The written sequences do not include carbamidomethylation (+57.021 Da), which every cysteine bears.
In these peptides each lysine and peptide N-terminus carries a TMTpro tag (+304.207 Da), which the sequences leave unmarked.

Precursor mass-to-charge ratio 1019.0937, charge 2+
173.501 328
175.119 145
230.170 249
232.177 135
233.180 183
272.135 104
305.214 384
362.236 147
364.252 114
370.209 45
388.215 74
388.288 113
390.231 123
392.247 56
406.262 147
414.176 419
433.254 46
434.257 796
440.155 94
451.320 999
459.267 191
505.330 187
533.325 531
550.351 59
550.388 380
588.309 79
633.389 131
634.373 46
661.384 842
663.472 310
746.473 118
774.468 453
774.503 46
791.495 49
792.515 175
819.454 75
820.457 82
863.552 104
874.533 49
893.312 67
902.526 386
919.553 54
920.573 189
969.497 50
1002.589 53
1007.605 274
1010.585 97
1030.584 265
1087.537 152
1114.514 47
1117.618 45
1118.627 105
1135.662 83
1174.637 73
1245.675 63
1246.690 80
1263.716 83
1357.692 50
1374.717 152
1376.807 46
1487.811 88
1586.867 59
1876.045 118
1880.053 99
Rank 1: EVQLQQSGAELVK
Match confidence: 99%
Elemental formula: C77[13C]14H155N19[15N]4O28; Calculated mass: 2036.1763 Da; Share of listed intensity explained: 69%; Protein: Ig-like domain-containing protein (A0ABK0L7M0); Organism: Rattus norvegicus; Neutral mass: 2036.173 Da
Peaks accounted for:
mz,ion
451.320,y1
550.388,y2
663.472,y3
792.515,y4
863.552,y5
920.573,y6
1007.605,y7
1135.662,y8
1263.716,y9
1376.807,y10
434.257,b1
533.325,b2
661.384,b3
774.468,b4
902.526,b5
1030.584,b6
1117.618,b7
1174.637,b8
1245.675,b9
1374.717,b10
1487.811,b11
1586.867,b12
774.503,y4-H2O
1118.627,y8-NH3
1246.690,y9-NH3
1357.692,b10-NH3
406.262,a1
505.330,a2
633.389,a3
746.473,a4
874.533,a5
1002.589,a6
1010.585,prec-NH3^2
370.209,internal QLQ
305.214,whole tag

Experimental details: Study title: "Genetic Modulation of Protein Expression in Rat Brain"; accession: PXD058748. The sample was obtained from Rattus norvegicus. Sample details: material: whole brain. Digestion enzyme: trypsin. Fragment spectra were generated by HCD and measured on Orbitrap Fusion.